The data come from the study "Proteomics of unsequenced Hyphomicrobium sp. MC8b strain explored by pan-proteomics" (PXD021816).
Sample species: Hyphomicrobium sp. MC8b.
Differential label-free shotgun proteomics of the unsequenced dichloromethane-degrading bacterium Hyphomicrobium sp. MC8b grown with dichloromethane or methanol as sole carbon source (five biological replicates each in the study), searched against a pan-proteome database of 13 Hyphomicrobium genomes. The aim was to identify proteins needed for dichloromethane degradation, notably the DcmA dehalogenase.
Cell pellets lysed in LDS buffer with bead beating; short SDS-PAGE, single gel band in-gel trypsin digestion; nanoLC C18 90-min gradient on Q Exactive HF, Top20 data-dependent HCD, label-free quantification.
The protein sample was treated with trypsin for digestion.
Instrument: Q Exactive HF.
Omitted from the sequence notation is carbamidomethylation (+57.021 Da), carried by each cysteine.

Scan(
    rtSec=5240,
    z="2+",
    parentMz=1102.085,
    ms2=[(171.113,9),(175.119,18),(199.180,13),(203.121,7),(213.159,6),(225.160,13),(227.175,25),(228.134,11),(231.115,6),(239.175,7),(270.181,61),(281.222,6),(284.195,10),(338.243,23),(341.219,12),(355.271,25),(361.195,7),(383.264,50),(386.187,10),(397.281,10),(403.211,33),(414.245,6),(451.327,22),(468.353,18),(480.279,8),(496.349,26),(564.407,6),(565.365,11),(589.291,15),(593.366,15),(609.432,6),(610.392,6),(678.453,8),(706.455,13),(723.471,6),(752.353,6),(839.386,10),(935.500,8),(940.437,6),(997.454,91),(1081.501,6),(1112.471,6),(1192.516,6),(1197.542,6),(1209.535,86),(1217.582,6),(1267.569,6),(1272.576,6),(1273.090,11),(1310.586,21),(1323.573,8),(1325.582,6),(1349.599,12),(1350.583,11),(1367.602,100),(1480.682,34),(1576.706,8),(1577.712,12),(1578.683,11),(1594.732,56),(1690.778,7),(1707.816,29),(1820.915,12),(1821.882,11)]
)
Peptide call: unknown